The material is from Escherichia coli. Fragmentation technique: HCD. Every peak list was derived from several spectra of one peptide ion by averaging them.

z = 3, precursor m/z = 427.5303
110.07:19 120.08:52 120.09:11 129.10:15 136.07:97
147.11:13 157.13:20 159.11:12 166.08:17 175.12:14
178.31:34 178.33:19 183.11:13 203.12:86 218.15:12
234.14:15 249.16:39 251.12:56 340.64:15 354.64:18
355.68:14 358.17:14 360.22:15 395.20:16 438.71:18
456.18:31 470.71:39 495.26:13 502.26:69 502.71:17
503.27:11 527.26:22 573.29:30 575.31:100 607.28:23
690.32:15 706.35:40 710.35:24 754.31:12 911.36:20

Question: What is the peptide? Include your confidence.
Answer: YIM(+15.99)M(+15.99)HAPTER
Estimated confidence: confident, 99%

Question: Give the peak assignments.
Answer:
- 110.07: Imm-H
- 136.07: Imm-Y
- 175.12: y1
- 249.16: a2
- 354.64: b5²⁺
- 355.68: y6²⁺
- 470.71: y8-CH4SO²⁺
- 502.26: y4
- 502.71: y8²⁺
- 503.27: y4 13C
- 573.29: y5
- 710.35: y6

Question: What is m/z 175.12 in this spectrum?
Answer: m/z 175.12 is labelled y1, which refers to the last residue (R), charge 1+.